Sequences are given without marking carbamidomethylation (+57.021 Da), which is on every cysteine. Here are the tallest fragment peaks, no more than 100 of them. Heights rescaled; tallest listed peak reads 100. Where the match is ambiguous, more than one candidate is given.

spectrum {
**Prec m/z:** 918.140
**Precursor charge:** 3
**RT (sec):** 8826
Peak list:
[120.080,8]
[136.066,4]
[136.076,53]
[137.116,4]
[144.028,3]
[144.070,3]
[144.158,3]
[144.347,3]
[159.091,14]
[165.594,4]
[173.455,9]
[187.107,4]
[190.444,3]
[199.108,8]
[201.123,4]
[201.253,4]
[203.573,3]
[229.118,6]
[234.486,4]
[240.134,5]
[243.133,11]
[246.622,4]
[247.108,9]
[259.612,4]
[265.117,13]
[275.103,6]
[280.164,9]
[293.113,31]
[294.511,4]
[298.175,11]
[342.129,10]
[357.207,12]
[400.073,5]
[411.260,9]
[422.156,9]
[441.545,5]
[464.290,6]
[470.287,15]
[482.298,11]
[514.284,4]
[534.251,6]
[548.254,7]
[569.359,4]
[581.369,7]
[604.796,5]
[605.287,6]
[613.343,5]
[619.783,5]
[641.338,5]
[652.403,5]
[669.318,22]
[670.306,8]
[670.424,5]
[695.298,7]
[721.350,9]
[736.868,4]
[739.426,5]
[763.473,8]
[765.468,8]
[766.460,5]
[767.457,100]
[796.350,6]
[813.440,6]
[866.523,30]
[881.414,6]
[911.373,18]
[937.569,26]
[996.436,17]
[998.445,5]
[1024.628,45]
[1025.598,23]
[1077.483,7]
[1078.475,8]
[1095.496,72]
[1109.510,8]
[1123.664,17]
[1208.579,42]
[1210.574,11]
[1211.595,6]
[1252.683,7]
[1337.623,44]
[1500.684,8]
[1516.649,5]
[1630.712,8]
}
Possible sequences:
  VDIDDHTDLAIEYEVSAVPTVLAMK[+8.0142] - high
Modified residues: a heavy SILAC label on K25
Formula: C115[13C]6H194N26[15N]2O42S
Explained intensity: 64%
Bond coverage: 14 of 24
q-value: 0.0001
Source protein: Thioredoxin, mitochondrial (TXN2, Q99757)
Location: 116-140
Species: Homo sapiens
Observed mass: 2751.398 Da
Fragment annotation: 357.21 y3, 470.29 y4, 569.36 y5, 767.46 y7, 866.52 y8, 937.57 y9, 1123.66 y11, 1252.68 y12, 695.30 b6, 796.35 b7, 911.37 b8, 1095.50 b10, 548.25 b10^2+, 1208.58 b11, 604.80 b11^2+, 1337.62 b12, 669.32 b12^2+, 1500.68 b13, 137.12 y1-18, 652.40 y6-18, 1077.48 b10-18, 187.11 a2, 199.11 PT internal, 201.12 TV internal, 229.12 DI internal, 243.13 IE internal, 265.12 EY-28 internal, 275.10 EY-18 internal, 280.16 VPT-18 internal, 293.11 EY internal, 298.18 VPT internal, 411.26 PTVL internal, 422.16 EYE internal, 482.30 PTVLA internal, 136.08 imm. Y

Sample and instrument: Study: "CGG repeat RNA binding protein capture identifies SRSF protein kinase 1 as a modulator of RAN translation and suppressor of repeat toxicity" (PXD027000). Sampled organism(s): Homo sapiens. The sample: strain: HEK293T; material: cells; extract: FLAG pull-down of PP7-tagged RNA. The proteins underwent trypsin digestion. For these measurements the instrument was Orbitrap Fusion and fragmentation was done by HCD.